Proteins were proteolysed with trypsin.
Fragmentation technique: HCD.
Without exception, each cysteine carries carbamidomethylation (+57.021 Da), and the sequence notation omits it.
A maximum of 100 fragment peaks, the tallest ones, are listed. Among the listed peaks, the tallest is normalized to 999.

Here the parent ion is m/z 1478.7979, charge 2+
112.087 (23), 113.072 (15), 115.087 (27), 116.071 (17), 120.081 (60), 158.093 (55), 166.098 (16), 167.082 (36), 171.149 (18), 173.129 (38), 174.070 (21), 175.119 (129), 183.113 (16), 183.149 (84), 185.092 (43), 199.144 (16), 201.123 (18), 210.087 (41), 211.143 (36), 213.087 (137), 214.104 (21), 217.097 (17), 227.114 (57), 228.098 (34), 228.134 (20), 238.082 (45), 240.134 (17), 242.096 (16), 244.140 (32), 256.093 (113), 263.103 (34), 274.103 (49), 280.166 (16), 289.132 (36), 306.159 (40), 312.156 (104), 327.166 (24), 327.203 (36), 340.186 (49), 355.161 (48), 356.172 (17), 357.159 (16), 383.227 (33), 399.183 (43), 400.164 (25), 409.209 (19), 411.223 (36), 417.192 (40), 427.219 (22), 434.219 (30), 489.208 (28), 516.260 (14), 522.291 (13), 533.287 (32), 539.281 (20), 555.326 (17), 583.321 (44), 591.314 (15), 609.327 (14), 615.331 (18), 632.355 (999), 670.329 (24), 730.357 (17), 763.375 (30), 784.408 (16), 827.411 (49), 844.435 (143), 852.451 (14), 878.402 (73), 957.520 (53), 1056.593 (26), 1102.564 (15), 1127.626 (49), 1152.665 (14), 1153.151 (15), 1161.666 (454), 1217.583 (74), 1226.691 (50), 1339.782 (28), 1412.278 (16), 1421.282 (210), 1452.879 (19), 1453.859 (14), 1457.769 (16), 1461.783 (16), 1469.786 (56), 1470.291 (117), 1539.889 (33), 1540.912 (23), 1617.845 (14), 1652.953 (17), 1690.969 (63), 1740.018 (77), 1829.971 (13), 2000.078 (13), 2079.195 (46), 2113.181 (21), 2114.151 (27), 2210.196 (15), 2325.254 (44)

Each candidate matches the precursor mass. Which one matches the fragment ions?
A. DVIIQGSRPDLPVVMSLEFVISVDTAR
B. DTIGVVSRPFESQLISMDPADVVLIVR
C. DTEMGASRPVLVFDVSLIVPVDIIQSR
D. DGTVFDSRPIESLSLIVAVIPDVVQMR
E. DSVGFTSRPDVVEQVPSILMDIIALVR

Result: D, DGTVFDSRPIESLSLIVAVIPDVVQMR.

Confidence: 99%
Fragment assignments: 112.087 immonium R-NH3, 120.081 immonium F, 158.093 y1-NH3+, 171.149 internal VV-CO, 173.129 internal TV-CO, 175.119 y1+, 183.113 internal TV-H2O, 183.149 internal PI-CO, 185.092 internal PD-CO, 199.144 internal VV, 201.123 internal TV, 211.143 internal PI, 213.087 internal PD, 228.134 internal VQ, 244.140 internal SR, 256.093 b3-H2O+, 263.103 internal FD, 274.103 b3+, 289.132 y2-NH3+, 306.159 y2+, 312.156 internal PDV, 327.203 internal VVQ, 340.186 internal PIE, 355.161 b4-H2O+, 411.223 internal PDVV, 417.192 y3-NH3+, 427.219 internal PIES, 434.219 y3+, 516.260 y4-NH3+, 533.287 y4+, 539.281 internal PDVVQ, 615.331 y5-NH3+, 632.355 y5+, 670.329 internal PDVVQM, 730.357 y6-NH3+, 827.411 y7-NH3+, 844.435 y7+, 878.402 b8+, 957.520 y8+, 1056.593 y9+, 1127.626 y10+, 1152.665 y21-H2O++, 1153.151 y21-NH3++, 1161.666 y21++, 1217.583 b11+, 1226.691 y11+, 1339.782 y12+, 1412.278 y26-H2O++, 1421.282 y26++, 1452.879 y13+, 1469.786 p-H2O++, 1470.291 p-NH3++, 1539.889 y14+, 1740.018 y16+, 1829.971 b17+, 2000.078 b19+, 2079.195 y19+, 2113.181 b20+, 2210.196 b21+, 2325.254 b22+